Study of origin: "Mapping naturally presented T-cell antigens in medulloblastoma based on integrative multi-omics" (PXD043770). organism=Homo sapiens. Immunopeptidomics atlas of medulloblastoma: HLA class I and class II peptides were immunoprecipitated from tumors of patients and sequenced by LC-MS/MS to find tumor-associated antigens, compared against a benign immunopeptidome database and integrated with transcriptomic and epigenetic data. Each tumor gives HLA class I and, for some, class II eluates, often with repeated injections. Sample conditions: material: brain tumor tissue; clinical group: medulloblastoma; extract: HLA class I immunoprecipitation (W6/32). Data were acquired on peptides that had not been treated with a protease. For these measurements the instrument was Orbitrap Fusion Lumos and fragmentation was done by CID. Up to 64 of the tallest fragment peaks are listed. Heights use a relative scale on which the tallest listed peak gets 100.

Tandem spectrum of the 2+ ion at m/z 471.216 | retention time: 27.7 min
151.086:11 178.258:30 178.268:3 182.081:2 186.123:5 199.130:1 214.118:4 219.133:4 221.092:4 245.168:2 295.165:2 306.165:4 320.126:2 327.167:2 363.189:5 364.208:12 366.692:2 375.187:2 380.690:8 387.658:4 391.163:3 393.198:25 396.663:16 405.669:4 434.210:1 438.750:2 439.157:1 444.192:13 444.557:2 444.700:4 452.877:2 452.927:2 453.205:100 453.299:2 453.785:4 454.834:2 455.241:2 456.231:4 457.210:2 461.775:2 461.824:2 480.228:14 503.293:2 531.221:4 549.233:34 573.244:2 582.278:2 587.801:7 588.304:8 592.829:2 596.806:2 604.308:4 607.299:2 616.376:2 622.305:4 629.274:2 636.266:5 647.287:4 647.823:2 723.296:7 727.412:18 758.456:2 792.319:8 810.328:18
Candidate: M(ox)ATAASSSSL 0.99
Calculated mass: 940.4172 Da | Backbone bonds with an ion: 7 of 9 | Neutral mass: 940.417 Da
Peak identities: 219.133 y2, 306.165 y3, 393.198 y4, 480.228 y5, 622.305 y7, 320.126 b3, 391.163 b4, 549.233 b6, 636.266 b7, 723.296 b8, 810.328 b9, 375.187 y4-H2O, 327.167 b4-CH4SO, 444.192 b5-H2O, 531.221 b6-H2O, 792.319 b9-H2O